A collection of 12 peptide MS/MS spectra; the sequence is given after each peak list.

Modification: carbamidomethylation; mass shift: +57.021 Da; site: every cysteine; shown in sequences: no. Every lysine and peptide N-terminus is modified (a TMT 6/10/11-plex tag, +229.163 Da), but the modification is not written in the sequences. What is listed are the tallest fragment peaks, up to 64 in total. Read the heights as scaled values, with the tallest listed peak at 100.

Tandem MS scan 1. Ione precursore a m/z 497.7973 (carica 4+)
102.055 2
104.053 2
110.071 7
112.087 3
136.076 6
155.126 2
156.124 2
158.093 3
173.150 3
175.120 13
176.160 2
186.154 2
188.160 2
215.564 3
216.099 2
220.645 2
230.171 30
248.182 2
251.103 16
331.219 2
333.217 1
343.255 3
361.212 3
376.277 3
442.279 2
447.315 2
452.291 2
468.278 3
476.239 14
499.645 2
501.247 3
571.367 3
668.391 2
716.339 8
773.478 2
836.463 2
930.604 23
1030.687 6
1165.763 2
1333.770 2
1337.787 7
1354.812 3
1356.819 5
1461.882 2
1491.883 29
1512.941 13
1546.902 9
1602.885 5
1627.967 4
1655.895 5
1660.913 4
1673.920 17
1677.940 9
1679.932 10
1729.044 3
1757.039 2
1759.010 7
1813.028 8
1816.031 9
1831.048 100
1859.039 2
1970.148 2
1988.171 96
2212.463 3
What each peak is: 1988.171 = precursor, 230.171 = cleaved tag, 476.239 = b2, 1512.941 = y10, 175.120 = y1, 1546.902 = b8, 1627.967 = y11, 361.212 = b1, 1729.044 = a10, 112.087 = imm R-NH3, 158.093 = y1-NH3, 1757.039 = b10, 442.279 = y4, 104.053 = imm M, 333.217 = a1
Likeliest peptide: MDQGNKKGPLGR (confidence 90%)

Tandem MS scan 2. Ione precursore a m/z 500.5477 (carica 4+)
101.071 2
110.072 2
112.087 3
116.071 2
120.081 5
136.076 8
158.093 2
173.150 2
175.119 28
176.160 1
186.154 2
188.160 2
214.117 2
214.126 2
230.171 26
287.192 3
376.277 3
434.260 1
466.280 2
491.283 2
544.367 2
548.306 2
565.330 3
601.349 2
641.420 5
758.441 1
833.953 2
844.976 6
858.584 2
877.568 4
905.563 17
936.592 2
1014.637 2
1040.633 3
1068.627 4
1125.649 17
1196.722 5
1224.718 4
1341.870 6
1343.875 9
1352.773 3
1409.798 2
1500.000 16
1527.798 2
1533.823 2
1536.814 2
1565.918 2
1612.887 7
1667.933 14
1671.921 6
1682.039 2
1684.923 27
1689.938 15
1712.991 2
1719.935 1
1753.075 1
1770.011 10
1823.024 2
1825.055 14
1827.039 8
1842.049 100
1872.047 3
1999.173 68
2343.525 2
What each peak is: 1999.173 = precursor, 175.119 = y1, 230.171 = cleaved tag, 905.563 = b5, 1125.649 = b7, 1825.055 = b11, 136.076 = imm Y, 1196.722 = a8, 120.081 = imm F, 877.568 = a5, 1224.718 = b8, 1068.627 = b6, 1040.633 = a6, 287.192 = b1, 112.087 = imm R-NH3, 1352.773 = b9, 1712.991 = y11, 601.349 = int(QKD), 158.093 = y1-NH3, 491.283 = b3, 466.280 = y6++, 548.306 = b4, 101.071 = imm Q, 1565.918 = y10, 434.260 = b2, 758.441 = y4-NH3
Likeliest peptide: GFGGKYGVQKDR (confidence 99%)

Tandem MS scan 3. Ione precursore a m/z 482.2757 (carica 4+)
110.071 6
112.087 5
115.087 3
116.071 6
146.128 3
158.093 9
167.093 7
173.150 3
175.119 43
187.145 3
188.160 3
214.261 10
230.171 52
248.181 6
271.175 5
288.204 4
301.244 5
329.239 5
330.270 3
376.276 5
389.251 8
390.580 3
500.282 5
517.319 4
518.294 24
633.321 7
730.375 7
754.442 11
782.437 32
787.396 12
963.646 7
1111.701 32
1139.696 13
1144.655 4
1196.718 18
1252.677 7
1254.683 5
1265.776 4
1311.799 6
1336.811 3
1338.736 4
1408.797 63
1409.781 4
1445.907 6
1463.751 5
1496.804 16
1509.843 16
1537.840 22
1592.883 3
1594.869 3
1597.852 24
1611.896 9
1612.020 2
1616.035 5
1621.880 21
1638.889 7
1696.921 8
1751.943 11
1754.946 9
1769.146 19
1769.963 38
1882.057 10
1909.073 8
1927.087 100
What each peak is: 230.171 = cleaved tag, 175.119 = y1, 1597.852 = y14, 1496.804 = y13, 158.093 = y1-NH3, 730.375 = b5-H2O, 1254.683 = b10, 112.087 = imm R-NH3, 329.239 = b1, 301.244 = a1, 1338.736 = y11, 517.319 = b3, 1409.781 = y12
Likeliest peptide: VTSACQALPPVELRR (confidence 90%)

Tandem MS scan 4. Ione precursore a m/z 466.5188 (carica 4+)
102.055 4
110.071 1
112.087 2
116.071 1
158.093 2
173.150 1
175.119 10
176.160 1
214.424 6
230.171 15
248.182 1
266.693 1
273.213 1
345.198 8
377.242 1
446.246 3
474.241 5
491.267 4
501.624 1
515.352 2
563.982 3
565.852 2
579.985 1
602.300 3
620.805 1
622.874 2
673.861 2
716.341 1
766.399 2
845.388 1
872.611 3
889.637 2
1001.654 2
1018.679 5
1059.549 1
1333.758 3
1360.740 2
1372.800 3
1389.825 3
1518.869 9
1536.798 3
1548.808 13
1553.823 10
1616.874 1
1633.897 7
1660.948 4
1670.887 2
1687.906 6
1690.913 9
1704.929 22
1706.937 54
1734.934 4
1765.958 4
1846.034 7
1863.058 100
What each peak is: 1863.058 = precursor, 230.171 = cleaved tag, 175.119 = y1, 1518.869 = y8, 345.198 = b1, 474.241 = b2, 1018.679 = y4, 102.055 = imm E, 446.246 = a2, 1389.825 = y7, 602.300 = b3, 1372.800 = y7-NH3, 872.611 = y3-NH3, 1001.654 = y4-NH3, 158.093 = y1-NH3, 622.874 = y6-NH3++, 112.087 = imm R-NH3, 565.852 = y5-NH3++, 515.352 = y2-NH3, 889.637 = y3, 845.388 = b5, 716.341 = b4, 266.693 = y2++
Likeliest peptide: DEQNEEKKR (confidence 99%)

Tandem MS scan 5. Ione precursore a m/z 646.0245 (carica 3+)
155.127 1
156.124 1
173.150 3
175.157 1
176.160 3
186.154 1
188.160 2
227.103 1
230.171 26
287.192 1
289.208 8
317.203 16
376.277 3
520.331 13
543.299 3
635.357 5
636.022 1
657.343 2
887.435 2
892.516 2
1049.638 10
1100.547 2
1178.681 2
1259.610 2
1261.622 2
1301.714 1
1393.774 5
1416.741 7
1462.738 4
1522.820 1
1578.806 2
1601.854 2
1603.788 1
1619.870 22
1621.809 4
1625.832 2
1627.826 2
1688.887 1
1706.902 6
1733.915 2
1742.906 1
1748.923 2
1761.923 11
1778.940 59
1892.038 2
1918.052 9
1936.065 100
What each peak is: 1936.065 = precursor, 230.171 = cleaved tag, 1619.870 = y11, 317.203 = b1, 520.331 = y3, 1049.638 = y6, 289.208 = a1, 1416.741 = b9, 635.357 = y4, 1393.774 = y9, 376.277 = y1, 543.299 = b3, 887.435 = b6, 1178.681 = y7, 657.343 = b4, 1601.854 = y11-H2O, 1522.820 = y10, 1301.714 = b8
Likeliest peptide: SPENTEGKDGSK (confidence 99%)

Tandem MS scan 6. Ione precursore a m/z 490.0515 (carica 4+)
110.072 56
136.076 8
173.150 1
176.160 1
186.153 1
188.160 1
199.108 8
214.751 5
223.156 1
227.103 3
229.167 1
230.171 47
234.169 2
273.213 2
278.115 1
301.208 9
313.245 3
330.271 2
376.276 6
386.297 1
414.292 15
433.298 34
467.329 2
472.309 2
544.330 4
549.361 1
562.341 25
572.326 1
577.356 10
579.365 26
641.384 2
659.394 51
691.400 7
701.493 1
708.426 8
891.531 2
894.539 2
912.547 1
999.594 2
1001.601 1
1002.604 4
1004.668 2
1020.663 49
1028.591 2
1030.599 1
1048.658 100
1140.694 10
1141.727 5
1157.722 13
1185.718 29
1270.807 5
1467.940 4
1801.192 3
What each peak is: 1048.658 = b5, 110.072 = imm H, 659.394 = y4, 1020.663 = a5, 230.171 = cleaved tag, 433.298 = y2, 1185.718 = b6, 562.341 = y3, 414.292 = b2, 1157.722 = a6, 577.356 = b3, 301.208 = b1, 136.076 = imm Y, 199.108 = int(PE-CO), 691.400 = b4, 376.276 = y1, 544.330 = y3-H2O, 227.103 = int(PE), 273.213 = a1, 641.384 = y4-H2O, 472.309 = int(NK), 891.531 = y6-H2O, 386.297 = a2, 278.115 = int(YN), 549.361 = a3
Likeliest peptide: ALYNKHLPEGK (confidence 99%)

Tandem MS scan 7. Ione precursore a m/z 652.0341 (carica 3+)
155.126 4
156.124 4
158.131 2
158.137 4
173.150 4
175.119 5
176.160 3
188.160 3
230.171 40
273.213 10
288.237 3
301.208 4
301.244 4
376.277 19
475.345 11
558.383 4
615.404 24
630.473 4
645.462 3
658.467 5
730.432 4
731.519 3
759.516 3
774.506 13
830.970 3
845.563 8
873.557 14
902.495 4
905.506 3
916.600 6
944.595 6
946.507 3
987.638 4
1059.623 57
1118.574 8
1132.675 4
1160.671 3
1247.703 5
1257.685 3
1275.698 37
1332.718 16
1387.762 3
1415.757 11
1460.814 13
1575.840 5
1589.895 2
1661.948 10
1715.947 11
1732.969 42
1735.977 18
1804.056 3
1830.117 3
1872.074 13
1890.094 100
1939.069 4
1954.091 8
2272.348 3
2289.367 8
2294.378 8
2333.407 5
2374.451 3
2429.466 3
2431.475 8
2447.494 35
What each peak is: 1059.623 = b6, 230.171 = cleaved tag, 1275.698 = b8, 615.404 = y4-CH4SO, 376.277 = y1, 1332.718 = b9, 873.557 = b4, 475.345 = y2, 1415.757 = b10-CH4SO, 273.213 = a1, 1954.091 = precursor, 845.563 = a4, 944.595 = b5, 916.600 = a5, 1247.703 = a8, 658.467 = b2, 730.432 = y5-CH4SO, 301.208 = b1, 1132.675 = a7, 630.473 = a2, 558.383 = y3-CH4SO, 1160.671 = b7, 759.516 = b3, 1257.685 = b8-H2O, 731.519 = a3, 946.507 = y7-CH4SO, 1589.895 = y11-CH4SO
Likeliest peptide: AKTNADTDGM[Oxidation]VK (confidence 99%)

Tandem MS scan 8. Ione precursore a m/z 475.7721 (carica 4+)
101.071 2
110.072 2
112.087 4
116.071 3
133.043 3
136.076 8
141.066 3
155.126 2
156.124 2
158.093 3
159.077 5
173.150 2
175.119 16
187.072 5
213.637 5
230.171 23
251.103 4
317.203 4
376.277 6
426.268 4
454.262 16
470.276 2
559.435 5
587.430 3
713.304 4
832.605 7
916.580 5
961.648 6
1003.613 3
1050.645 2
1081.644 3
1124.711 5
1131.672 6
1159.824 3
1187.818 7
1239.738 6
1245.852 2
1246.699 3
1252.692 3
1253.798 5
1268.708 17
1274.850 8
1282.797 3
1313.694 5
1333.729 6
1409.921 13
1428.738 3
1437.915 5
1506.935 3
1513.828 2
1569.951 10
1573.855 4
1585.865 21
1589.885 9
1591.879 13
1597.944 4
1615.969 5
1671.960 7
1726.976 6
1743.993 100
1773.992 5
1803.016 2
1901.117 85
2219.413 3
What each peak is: 230.171 = cleaved tag, 454.262 = b2, 175.119 = y1, 1333.729 = y10, 1131.672 = y8, 916.580 = y6, 426.268 = a2, 317.203 = b1, 112.087 = imm R-NH3, 1003.613 = y7, 1246.699 = y9, 158.093 = y1-NH3, 110.072 = imm H, 101.071 = imm Q
Likeliest peptide: SHISDQSPLSSKR (confidence 90%)

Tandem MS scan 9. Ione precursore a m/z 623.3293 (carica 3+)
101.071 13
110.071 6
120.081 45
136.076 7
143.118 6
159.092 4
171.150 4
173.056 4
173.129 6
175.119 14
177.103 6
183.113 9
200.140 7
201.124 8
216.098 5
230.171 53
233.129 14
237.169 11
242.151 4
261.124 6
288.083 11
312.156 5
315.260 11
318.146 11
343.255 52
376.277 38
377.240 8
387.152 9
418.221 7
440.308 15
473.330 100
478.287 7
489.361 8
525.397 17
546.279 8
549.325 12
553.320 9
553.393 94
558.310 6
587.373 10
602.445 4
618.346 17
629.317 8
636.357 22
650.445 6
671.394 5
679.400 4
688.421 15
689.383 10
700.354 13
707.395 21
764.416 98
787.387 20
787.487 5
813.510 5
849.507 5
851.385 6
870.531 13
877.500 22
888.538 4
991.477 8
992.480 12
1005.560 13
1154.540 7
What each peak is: 553.393 = b3, 230.171 = cleaved tag, 343.255 = b1, 120.081 = imm F, 787.387 = y7-CH4SO, 525.397 = a3, 440.308 = b2, 175.119 = y1, 870.531 = b6, 101.071 = imm Q, 700.354 = y6-CH4SO, 318.146 = int(PYG), 315.260 = a1, 546.279 = y4, 629.317 = y5-CH4SO, 991.477 = y9-CH4SO, 418.221 = y3, 1154.540 = y10-CH4SO, 136.076 = imm Y, 851.385 = y7, 650.445 = b4, 813.510 = b5, 159.092 = imm W
Likeliest peptide: LPLPYGFSAM[Oxidation]QGWR (confidence 99%)

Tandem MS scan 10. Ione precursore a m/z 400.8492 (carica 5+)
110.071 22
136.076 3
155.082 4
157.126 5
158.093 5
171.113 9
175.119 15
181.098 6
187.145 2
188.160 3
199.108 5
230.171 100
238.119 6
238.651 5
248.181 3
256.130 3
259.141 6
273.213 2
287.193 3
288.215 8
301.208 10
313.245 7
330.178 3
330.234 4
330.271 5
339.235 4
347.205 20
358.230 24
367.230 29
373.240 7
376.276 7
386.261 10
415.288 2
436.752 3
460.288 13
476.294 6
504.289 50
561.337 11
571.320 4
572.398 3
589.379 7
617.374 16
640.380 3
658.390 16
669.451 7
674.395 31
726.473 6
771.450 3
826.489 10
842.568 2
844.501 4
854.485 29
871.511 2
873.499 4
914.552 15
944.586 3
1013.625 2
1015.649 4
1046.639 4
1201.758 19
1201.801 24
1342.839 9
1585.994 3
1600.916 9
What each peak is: 230.171 = cleaved tag, 504.289 = b2, 674.395 = b4, 367.230 = b1, 854.485 = b6-H2O, 110.071 = imm H, 347.205 = y3, 617.374 = b3, 658.390 = y6, 175.119 = y1, 460.288 = y4, 561.337 = y5, 1342.839 = b8, 171.113 = int(LG), 589.379 = a3, 669.451 = int(PTLK), 181.098 = int(PT-H2O), 259.141 = y2-NH3, 476.294 = a2, 238.119 = int(GPT-H2O), 199.108 = int(PT), 158.093 = y1-NH3, 1015.649 = y7, 339.235 = a1, 155.082 = int(GP), 640.380 = y6-H2O, 572.398 = int(TLK), 330.178 = y3-NH3, 771.450 = b5, 436.752 = b6++, 256.130 = int(GPT)
Likeliest peptide: HHLGPTLKPTLATR (confidence 99%)

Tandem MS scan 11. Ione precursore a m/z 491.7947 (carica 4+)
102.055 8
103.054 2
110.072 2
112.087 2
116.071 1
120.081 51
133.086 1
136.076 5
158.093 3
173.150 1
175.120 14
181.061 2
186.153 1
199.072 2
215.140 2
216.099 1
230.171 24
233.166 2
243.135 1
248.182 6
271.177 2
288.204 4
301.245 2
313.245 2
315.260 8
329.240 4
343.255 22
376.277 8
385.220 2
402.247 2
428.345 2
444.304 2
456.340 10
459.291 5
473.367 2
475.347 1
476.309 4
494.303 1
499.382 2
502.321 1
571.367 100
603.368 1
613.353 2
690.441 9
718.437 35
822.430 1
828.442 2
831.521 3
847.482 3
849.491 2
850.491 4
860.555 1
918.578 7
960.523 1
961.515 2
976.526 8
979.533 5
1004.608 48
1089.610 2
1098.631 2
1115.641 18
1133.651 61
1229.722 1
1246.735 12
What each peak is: 571.367 = b3, 1133.651 = y8, 120.081 = imm F, 1004.608 = y7, 718.437 = b4, 230.171 = cleaved tag, 343.255 = b1, 1115.641 = y8-H2O, 175.120 = y1, 1246.735 = y9, 456.340 = b2, 690.441 = a4, 315.260 = a1, 102.055 = imm E, 459.291 = y6++, 288.204 = y2, 831.521 = b5, 158.093 = y1-NH3, 271.177 = y2-NH3, 385.220 = y3-NH3, 428.345 = a2, 215.140 = int(LE-CO), 112.087 = imm R-NH3, 402.247 = y3, 603.368 = int(SGKT), 243.135 = int(LE), 860.555 = y5, 502.321 = int(SGK), 216.099 = int(TN)
Likeliest peptide: LIDFLESGKTNLR (confidence 99%)

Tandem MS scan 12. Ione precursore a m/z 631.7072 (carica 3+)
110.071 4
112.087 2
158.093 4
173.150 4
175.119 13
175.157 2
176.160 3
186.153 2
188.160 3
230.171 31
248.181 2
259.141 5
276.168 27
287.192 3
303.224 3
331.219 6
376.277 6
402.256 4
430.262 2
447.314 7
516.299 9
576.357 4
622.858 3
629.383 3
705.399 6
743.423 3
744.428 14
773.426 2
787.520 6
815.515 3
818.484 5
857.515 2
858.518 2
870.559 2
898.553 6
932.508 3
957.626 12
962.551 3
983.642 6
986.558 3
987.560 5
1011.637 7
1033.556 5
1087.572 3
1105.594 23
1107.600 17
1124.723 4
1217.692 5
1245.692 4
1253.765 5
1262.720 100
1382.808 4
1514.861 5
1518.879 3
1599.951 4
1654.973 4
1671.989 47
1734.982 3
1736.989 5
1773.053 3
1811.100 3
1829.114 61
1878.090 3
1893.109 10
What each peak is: 230.171 = cleaved tag, 1893.109 = precursor, 1011.637 = b6-CH4SO, 447.314 = y2, 787.520 = a4, 898.553 = b5-CH4SO, 705.399 = y4, 376.277 = y1, 1253.765 = b8-CH4SO, 818.484 = y5, 576.357 = y3, 1382.808 = b9-CH4SO, 1124.723 = b7-CH4SO, 815.515 = b4, 962.551 = b5, 287.192 = b1, 430.262 = a3
Likeliest peptide: GGNKM[Oxidation]IIEEAK (confidence 90%)

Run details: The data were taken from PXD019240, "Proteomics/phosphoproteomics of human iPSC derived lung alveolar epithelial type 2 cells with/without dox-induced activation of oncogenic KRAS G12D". Origin (species): Homo sapiens. Enzyme used for proteolysis: trypsin. The spectra were recorded on Q Exactive HF-X. Processing: isotope clusters collapsed and converted to charge 1; other peaks left as measured.